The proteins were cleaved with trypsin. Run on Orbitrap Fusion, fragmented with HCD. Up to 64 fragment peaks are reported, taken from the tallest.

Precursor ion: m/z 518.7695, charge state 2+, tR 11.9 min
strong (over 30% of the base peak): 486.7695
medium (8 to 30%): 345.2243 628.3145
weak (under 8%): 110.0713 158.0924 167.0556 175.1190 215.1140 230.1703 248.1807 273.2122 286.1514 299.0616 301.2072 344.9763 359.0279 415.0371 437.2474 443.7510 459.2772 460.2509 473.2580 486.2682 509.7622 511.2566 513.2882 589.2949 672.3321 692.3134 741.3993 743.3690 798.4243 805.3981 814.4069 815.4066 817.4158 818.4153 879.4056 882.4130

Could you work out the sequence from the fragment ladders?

The precursor at m/z 518.7695 with charge 2+ has a neutral mass of 1035.524 Da.

y series, C-terminal residue first, counted from water plus a proton (19.018):
y1 175.1190: +156.1012 = R
y3 345.2243: +170.1053 = a gap that may be A + V, or G + L/I (this step gives no order)
y4 460.2509: +115.0266 = D
y5 589.2949: +129.0440 = E
From the end of the y ladder to the whole peptide (MH+): 447.24 = a gap that may be A + M(+15.99), or M + S, after taking off the terminal +229.16 (this step gives no order)

Reading the b ions from the N-terminus, with a proton (1.007) as the start:
b1 301.2072: +300.1999 = A with the terminal +229.16
b ion 692.3134: +391.1062 = unidentified residues
b ion 805.3981: +113.0847 = L/I
Remaining mass between the last b ion and MH+ - H2O: 213.12 = a gap that may be G + R, or N + V (this step gives no order)

Between the cleavages of b 301.2072 and y 589.2949, by the precursor mass: 147.04 = M(+15.99)
Between the cleavages of b 805.3981 and y 175.1190, by the precursor mass: 57.02 = G

The peptide in the match is [TMT6plex]-AM[Oxidation]EDLGR, at 1035.522 Da by calculation. The ladders do not distinguish L from I.

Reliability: confident
Peak assignments: precursor-CH4SO 2+ = 486.7695, y3 = 345.2243, b4-CH4SO = 628.3145, b4 = 692.3134, y1 = 175.1190, tag ion = 230.1703, y2-NH3 = 215.1140, y1-NH3 = 158.0924, b6-CH4SO = 798.4243, b5-CH4SO = 741.3993, a1 = 273.2122, b1 = 301.2072, y6-CH4SO = 672.3321, y4 = 460.2509, b3-CH4SO = 513.2882, precursor-H2O 2+ = 509.7622, y5 = 589.2949, b5 = 805.3981